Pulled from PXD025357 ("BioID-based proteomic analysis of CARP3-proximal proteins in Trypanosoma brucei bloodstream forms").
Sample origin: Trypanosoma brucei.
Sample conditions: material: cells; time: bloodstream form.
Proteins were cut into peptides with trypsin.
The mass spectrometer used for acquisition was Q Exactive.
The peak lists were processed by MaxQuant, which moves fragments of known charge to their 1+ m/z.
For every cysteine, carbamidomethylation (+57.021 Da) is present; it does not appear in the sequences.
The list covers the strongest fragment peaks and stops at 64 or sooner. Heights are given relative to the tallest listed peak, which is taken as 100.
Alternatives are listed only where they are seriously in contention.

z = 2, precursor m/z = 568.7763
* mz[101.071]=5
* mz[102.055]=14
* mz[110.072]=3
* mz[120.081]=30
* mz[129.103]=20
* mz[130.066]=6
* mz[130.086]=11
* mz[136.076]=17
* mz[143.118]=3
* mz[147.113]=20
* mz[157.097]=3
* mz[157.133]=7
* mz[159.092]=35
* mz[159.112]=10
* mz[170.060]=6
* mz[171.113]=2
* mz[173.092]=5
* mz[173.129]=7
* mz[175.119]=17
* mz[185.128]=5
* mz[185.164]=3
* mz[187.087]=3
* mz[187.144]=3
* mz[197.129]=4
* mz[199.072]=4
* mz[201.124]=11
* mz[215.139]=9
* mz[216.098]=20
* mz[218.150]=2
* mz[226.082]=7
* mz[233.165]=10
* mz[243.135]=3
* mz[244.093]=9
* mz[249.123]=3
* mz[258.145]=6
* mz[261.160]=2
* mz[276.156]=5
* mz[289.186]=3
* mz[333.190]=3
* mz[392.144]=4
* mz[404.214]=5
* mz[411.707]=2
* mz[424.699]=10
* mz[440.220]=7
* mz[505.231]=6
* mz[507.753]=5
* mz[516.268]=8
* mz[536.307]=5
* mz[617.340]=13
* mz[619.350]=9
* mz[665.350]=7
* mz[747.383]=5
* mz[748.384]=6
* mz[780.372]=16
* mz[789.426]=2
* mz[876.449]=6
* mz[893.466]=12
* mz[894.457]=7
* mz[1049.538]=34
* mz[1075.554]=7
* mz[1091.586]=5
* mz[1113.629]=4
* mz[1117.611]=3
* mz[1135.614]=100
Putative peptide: NELDEFLEK
Certainty: 0.99
Theoretical neutral mass: 1135.5397 Da
Share of listed intensity explained: 31%
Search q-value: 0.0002
Protein: Phospholipid-transporting ATPase (Tb06.2N9.170, Q584Z5)
Measured neutral mass: 1135.538 Da
Matched peaks:
E immonium: 102.06
F immonium: 120.08
y1-H2O: 129.10
y1-NH3: 130.09
y1: 147.11
a2: 216.10
b2-H2O: 226.08
b2: 244.09
y2-H2O: 258.15
y2: 276.16
internal DEF: 392.14
internal LDEF: 505.23
y4: 536.31
y5: 665.35
y6: 780.37
y7: 893.47